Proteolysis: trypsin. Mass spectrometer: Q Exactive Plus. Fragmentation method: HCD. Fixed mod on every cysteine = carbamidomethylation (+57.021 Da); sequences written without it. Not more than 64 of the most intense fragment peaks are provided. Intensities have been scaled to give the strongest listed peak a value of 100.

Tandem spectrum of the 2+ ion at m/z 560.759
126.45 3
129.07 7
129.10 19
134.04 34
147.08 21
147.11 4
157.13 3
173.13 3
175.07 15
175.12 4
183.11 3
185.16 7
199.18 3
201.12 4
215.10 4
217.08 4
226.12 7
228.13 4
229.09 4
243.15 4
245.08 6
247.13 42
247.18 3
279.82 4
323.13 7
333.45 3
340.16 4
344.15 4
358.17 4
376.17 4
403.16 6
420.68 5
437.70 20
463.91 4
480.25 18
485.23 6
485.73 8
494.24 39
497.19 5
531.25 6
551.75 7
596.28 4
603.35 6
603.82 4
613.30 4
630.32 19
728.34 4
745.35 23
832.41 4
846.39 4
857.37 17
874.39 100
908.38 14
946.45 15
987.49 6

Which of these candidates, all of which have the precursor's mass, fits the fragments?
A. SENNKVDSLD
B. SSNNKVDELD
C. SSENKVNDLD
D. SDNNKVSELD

Option: B; peptide: SSNNKVDELD.

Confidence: 0.99
Explained peaks: y1 (134.04) | a2 (147.08) | b2 (175.07) | internal VD (215.10) | internal DE-CO (217.08) | internal NN (229.09) | internal NK (243.15) | internal DE (245.08) | y2 (247.13) | internal VDE (344.15) | y3-H2O (358.17) | y3 (376.17) | b4 (403.16) | b8++ (437.70) | b9-H2O++ (485.23) | b9-NH3++ (485.73) | b9++ (494.24) | b5 (531.25) | prec-H2O++ (551.75) | b6-NH3 (613.30) | b6 (630.32) | b7 (745.35) | y7 (832.41) | a8 (846.39) | b8-NH3 (857.37) | b8 (874.39) | y8 (946.45) | b9 (987.49)